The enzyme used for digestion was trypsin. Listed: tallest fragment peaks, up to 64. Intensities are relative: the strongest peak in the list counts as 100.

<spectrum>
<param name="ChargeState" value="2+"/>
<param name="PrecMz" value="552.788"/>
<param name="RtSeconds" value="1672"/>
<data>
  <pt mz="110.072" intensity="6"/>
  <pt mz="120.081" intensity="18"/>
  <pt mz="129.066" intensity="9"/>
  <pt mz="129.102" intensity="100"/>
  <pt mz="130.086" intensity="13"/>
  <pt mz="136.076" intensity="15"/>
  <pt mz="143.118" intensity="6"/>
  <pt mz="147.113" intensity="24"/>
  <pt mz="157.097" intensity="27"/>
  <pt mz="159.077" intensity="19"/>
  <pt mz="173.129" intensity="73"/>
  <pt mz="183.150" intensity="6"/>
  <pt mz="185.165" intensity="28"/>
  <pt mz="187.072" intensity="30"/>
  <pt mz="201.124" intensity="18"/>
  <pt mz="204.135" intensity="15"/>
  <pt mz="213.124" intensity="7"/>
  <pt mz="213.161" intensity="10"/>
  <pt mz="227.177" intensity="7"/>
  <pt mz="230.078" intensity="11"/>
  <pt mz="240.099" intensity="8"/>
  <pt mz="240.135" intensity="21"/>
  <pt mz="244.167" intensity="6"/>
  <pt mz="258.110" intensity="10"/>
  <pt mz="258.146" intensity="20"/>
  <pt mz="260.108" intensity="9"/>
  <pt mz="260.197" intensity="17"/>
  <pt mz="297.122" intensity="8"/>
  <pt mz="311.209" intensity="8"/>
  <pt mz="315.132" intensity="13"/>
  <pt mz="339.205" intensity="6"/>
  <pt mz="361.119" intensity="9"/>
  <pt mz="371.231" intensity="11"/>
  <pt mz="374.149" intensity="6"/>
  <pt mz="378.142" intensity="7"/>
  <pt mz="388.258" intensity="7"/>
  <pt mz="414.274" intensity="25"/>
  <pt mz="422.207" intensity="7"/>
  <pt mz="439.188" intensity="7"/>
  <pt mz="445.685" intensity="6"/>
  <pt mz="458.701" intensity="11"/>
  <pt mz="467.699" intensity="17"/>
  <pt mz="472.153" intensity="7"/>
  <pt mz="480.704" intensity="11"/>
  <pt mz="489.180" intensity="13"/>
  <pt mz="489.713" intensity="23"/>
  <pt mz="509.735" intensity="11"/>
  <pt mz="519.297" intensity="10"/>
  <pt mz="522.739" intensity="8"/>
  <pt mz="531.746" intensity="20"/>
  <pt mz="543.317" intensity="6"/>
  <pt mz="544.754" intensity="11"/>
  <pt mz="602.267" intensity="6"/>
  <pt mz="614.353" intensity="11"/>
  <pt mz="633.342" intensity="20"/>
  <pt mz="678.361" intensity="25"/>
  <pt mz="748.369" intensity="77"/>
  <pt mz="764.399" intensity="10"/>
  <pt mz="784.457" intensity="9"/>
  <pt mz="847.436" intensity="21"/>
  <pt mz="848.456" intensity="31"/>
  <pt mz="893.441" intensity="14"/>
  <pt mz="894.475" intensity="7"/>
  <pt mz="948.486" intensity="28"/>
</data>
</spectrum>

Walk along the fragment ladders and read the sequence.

Precursor m/z 552.788 at 2+ works out to 1103.561 Da neutral mass.

y ladder from the C-terminus, baseline water + proton = 19.018:
y1 147.113: +128.095 = K
y2 260.197: +113.084 = L/I
y3 388.258: +128.061 = Q
y4 519.297: +131.039 = M
y5 633.342: +114.045 = N
y6 748.369: +115.027 = D
y7 847.436: +99.067 = V
y8 948.486: +101.050 = T
From: last y ion; to: whole peptide (MH+); difference: 156.08 = maybe R, or G + V; order not shown

b ions read from the N-terminal end; the starting point is a proton (1.007):
b ion 157.097: +156.090 = maybe R, or G + V; order not shown
b ion 258.146: +101.049 = T

What the steps support is [156.090]TVDNMQLK; they leave the rest open. L is written for L/I.

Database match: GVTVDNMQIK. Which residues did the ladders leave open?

156.090: GV, 156.090 by calculation
The peptide's calculated mass is 1103.564 Da.

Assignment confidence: 99%
Peak labels:
129.102: a2
130.086: y1-NH3
147.113: y1
157.097: b2
240.135: b3-H2O
258.146: b3
260.197: y2
339.205: b4-H2O
361.119: int(DNM)
371.231: y3-NH3
374.149: int(NMQ)
388.258: y3
489.180: int(DNMQ)
519.297: y4
633.342: y5
748.369: y6
847.436: y7
948.486: y8